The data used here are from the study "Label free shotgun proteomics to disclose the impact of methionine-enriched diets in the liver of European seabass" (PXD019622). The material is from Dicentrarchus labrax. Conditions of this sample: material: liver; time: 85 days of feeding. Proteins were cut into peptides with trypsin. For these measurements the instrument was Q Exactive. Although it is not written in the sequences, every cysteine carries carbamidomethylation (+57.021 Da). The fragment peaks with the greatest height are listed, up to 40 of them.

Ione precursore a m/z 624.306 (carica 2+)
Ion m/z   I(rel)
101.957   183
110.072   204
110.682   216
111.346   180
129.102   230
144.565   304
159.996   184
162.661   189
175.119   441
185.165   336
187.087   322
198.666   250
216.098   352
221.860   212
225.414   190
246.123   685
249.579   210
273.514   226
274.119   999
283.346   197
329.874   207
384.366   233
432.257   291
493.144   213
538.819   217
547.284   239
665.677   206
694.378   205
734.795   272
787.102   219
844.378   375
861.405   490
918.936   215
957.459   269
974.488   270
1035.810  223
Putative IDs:
1) SWLNAEDKER (0.99)
Modifications: none; Formula: C53H82N16O19; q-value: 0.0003; Protein's organism: Dicentrarchus labrax; Neutral mass: 1246.597 Da
Ions assigned:
175.12,y1+
246.12,a2+
274.12,b2+
432.26,y3+
547.28,y4+
844.38,y7-NH3+
861.41,y7+
957.46,y8-NH3+
974.49,y8+